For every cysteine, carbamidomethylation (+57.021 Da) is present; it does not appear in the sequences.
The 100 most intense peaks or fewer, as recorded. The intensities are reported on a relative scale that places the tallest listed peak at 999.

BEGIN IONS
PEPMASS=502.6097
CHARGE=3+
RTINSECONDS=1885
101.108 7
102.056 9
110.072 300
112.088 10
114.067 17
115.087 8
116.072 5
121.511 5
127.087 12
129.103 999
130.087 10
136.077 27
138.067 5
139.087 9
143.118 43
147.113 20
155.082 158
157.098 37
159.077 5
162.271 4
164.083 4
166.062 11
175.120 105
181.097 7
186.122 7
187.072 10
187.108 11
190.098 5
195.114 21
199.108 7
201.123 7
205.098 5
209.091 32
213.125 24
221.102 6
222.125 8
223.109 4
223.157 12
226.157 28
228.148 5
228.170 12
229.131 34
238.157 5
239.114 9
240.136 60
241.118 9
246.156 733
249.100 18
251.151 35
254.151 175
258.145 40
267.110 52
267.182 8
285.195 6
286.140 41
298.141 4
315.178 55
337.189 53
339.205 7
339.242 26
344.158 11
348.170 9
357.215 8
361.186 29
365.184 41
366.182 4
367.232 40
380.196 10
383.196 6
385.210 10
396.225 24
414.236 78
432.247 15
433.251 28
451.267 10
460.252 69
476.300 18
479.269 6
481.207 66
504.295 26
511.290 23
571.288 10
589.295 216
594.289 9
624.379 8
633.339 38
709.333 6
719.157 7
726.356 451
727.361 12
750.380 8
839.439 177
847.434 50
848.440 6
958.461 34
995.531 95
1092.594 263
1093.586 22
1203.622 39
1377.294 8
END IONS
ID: GVKEPGVLHEVDAR [almost certain]
Modifications: none
Monoisotopic mass: 1504.7998 Da
Explained intensity: 85%
Backbone bonds with an ion: 11 of 13
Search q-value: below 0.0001
Precursor neutral mass: 1504.807 Da
Order not fixed by the main ion series: G1-V2, G6-V7
What each peak is: y1 175.120, y2 246.156, y3 361.186, y3++ 181.097, y4 460.252, y5 589.295, y6 726.356, y7 839.439, y9 995.531, y10 1092.594, b2 157.098, b3 285.195, b4 414.236, b5 511.290, y2-H2O 228.148, y2-NH3 229.131, y3-NH3 344.158, y5-H2O 571.288, y6-NH3 709.333, y11-H2O 1203.622, b2-H2O 139.087, b3-H2O 267.182, b4-H2O 396.225, b4-NH3++ 199.108, a2 129.103, internal-PG-CO 127.087, internal-PG 155.082, internal-DA-CO 159.077, internal-DA 187.072, internal-LH-CO 223.157, internal-VK 228.170, internal-HE-CO 239.114, internal-KE-H2O 240.136, internal-HE-H2O 249.100, internal-LH 251.151, internal-PGV 254.151, internal-KE 258.145, internal-HE 267.110, internal-VDA 286.140, internal-VKE-H2O 339.205, internal-HEV-H2O 348.170, internal-VKE 357.215, internal-HEV 366.182, internal-LHE 380.196, internal-EPGV 383.196, internal-HEVD 481.207, internal-PGVLH 504.295, internal-PGVLHE 633.339, immonium K 101.108, immonium E 102.056, immonium H 110.072, immonium R-NH3 112.088, y6 13C 727.361

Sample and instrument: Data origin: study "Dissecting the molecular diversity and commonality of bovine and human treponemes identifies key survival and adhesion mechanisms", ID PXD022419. Experimental condition: material: cell pellet. Cleaved with trypsin. Note that the instrument was Q Exactive.